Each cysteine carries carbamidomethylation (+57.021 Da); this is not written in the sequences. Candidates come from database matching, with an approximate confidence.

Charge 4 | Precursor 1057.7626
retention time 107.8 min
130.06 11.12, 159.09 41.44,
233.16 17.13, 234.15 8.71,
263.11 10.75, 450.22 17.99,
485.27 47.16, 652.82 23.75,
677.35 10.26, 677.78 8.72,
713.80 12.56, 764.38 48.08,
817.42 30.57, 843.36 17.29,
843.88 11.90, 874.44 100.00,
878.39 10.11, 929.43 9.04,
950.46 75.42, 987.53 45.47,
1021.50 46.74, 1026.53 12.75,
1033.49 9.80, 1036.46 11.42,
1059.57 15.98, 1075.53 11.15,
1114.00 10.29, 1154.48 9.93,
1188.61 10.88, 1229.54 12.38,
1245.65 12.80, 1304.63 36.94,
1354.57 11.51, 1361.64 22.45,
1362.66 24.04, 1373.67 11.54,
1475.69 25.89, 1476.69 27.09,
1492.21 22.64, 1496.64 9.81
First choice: LFPVCHDSDESDTAK(ac)AVEVQNKPMIEWALGGFQPSGPK isolated at M+1 (very low); alternatively LFPVCHDSDESDTAKAVEVQNK(ac)PMIEWALGGFQPSGPK isolated at M+1 (very low); alternatively (ac)-LFPVCHDSDESDTAKAVEVQNKPMIEWALGGFQPSGPK isolated at M+1 (very low)
Measured neutral mass: 4227.021 Da (M+1 peak)
Explained peaks for the leading candidate:
159.09 → immonium W
233.16 → a2
485.27 → y5
817.42 → y8
874.44 → y9
987.53 → y10
1373.67 → y13
1492.21 → b26(2+)

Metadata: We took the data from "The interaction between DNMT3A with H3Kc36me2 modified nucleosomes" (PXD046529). The sample analysed here came from Homo sapiens. Experimental condition: material: recombinant DNMT3A1 (1-427) in complex with H3Kc36me2 nucleosomes; treatment: EDC/sulfo-NHS cross-linking; extract: gel bands above DNMT3A1 1-427, tryptic digest. Peptides were produced with trypsin as the protease. Mass spectrometer used: Orbitrap Fusion Lumos.